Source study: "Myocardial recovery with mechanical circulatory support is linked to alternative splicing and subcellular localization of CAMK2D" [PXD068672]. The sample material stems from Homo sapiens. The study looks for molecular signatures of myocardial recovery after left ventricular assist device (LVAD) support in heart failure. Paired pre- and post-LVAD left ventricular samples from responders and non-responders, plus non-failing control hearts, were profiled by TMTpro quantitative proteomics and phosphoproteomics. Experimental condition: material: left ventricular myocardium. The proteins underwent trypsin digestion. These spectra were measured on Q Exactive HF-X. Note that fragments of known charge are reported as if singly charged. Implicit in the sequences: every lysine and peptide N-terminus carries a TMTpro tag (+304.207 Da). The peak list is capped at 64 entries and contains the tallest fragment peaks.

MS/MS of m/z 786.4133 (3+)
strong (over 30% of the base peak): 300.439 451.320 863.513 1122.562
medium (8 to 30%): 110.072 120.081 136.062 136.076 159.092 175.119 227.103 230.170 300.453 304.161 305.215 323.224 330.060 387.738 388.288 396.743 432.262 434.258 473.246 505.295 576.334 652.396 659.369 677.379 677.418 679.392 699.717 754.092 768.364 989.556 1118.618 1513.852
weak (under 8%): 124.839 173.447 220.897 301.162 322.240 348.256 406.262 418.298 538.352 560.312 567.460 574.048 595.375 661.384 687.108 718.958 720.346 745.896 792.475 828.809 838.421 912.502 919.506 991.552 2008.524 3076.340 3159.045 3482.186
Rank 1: TSVSLAWSVPEDEGGSK (confidence 90%)
Modifications: only the fixed ones; Theoretical neutral mass: 2356.2408 Da; Error: -9.6 ppm; Cleavages seen: 9 of 16; Protein match: Titin (TTN, Q8WZ42); Protein's organism: Homo sapiens
Fragment assignments:
159.092	immonium W
305.215	tag ion
406.262	b(1)
451.320	y(1)
538.352	y(2)
595.375	y(3)
652.396	y(4)
661.384	b(4)-H2O
679.392	b(4)
792.475	b(5)
863.513	b(6)
1118.618	b(8)-H2O
1122.562	y(8)